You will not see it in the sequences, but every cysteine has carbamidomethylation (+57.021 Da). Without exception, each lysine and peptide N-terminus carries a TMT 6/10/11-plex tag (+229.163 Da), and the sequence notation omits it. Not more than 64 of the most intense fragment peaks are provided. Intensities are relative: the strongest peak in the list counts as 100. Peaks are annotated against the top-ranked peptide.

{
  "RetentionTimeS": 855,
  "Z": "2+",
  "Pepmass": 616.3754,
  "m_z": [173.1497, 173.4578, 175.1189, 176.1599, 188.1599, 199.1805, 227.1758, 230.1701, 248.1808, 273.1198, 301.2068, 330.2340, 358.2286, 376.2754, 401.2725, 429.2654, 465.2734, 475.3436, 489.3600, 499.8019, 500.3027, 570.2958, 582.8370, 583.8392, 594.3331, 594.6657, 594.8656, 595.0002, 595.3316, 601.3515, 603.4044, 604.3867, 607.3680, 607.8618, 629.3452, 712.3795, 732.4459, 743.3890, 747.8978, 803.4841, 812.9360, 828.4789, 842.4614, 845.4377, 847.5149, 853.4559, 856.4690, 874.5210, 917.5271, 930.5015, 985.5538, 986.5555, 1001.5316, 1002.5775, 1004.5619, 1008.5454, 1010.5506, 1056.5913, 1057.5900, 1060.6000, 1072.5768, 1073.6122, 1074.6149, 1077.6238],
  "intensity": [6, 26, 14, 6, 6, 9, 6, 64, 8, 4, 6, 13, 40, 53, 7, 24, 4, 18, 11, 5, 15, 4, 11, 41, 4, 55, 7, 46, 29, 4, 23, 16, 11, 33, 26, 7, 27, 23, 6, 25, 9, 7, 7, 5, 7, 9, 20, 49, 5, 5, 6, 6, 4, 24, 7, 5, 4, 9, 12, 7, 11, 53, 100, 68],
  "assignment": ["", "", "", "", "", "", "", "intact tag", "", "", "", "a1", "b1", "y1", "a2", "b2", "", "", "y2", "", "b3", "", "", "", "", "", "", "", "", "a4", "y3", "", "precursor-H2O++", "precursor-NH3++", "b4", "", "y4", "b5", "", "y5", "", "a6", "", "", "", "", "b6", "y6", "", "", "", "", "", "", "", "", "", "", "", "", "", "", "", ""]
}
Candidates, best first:
1. QAAENIK	very high
PTMs: only the fixed ones; Formula: C48[13C]8H96N12[15N]2O16; Error: +2.0 ppm; Intensity explained: 40%; Backbone bonds with an ion: 6 of 6; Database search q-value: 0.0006; Species: Homo sapiens; Measured neutral mass: 1230.736 Da

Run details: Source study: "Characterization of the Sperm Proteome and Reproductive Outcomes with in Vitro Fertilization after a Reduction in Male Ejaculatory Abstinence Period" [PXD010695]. Organism(s): Homo sapiens. The sample: material: sperm from semen; clinical group: normal. Proteins were digested with trypsin. Mass spectrometer: Orbitrap Fusion. Fragmentation method: HCD.